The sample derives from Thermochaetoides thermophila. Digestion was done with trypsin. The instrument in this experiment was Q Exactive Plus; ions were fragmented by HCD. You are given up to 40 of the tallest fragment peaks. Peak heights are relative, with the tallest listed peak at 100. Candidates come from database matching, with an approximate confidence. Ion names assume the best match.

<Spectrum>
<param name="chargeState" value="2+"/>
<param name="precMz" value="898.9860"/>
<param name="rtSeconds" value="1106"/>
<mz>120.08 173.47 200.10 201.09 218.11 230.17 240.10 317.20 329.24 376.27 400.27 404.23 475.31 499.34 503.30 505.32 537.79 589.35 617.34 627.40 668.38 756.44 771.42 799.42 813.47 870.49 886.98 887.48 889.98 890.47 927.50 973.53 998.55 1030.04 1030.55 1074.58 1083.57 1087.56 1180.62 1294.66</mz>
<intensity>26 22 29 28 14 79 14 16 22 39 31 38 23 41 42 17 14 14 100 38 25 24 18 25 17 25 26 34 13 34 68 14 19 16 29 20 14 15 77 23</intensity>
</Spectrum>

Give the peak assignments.
| m/z | ion |
|---|---|
| 376.27 | y1 +K(tmt) |
| 505.32 | y2 +E |
| 668.38 | y3 +Y |
| 799.42 | y4 +M |
| 1083.57 | y7 +GVQ |
| 1180.62 | y8 +P |
| 1294.66 | y9 +N |
| 317.20 | b1 +(tmt)-S |
| 404.23 | b2 +S |
| 503.30 | b3 +V |
| 617.34 | b4 +N |
| 771.42 | b6 +PG |
| 870.49 | b7 +V |
| 998.55 | b8 +Q |
| 475.31 | a3 |
| 589.35 | a4 |
| 889.98 | prec-H2O++ |
| 890.47 | prec-NH3++ |
| 230.17 | tag ion |

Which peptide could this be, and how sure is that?
(tmt)-SSVNPGVQMYEK(tmt) (confidence 0.99)

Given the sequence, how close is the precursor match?
Theoretical m/z 898.9845; mass error +1.7 ppm.

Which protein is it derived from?
Phosphotransferase (CTHT_0014980, G0S1V6, Chaetomium thermophilum), residues 291 to 302.

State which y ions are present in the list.
y1, y2, y3, y4, y7, y8 and y9.

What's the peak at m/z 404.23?
m/z 404.23 is due to b2, that is, the first 2 residues (SS), charge 1+.